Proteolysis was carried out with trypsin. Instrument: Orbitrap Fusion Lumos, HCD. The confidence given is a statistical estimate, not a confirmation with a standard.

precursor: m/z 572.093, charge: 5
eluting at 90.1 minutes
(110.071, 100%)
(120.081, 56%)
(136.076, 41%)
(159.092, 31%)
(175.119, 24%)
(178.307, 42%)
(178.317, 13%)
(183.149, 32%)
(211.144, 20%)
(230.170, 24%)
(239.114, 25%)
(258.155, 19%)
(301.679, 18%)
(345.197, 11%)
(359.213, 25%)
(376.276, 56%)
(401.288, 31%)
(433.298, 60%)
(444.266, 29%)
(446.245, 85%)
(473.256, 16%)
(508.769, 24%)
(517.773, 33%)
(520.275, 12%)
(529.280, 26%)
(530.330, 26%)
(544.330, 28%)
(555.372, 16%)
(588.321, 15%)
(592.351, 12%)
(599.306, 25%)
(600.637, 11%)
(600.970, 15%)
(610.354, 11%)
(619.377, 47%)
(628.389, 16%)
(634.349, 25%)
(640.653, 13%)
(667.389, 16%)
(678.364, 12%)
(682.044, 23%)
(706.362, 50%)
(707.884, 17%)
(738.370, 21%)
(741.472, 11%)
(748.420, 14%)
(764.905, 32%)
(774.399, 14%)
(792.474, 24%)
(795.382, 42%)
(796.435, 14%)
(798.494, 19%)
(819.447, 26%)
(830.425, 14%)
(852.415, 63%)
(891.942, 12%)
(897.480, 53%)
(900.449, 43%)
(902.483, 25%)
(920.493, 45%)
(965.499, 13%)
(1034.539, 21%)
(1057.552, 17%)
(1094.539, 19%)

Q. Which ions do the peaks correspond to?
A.
mz,ion
175.119,y1
401.288,y3
530.330,y4
667.389,y5
796.435,y6
897.480,y7
1034.539,y8
517.773,y8^2
599.306,y9^2
795.382,y12^2
900.449,y14^2
600.637,y14^3
359.213,b1
446.245,b2
706.362,b4
819.447,b5
920.493,b6
1057.552,b7
529.280,b7^2
634.349,b9^2
707.884,b10^2
764.905,b11^2
830.425,b12^2
508.769,y8-18^2
891.942,y14-17^2
902.483,b6-18
520.275,b7-18^2
678.364,a4
183.149,int(PI-28)
211.144,int(PI)
239.114,int(TH)
110.071,immonium H
120.081,immonium F
136.076,immonium Y
230.170,tag ion
600.970,y14^3 iso1

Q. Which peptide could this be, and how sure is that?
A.
  (tmt)-ESPYLTHPIFNMYHTEHELLR (99%)

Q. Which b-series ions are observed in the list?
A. b1, b2, b4, b5, b6, b7, b9, b10, b11 and b12.

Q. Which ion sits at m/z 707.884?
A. m/z 707.884 is identified as b10^2, representing the first 10 residues (ESPYLTHPIF), charge 2+.

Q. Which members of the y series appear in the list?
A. y1, y3, y4, y5, y6, y7, y8, y9, y12 and y14.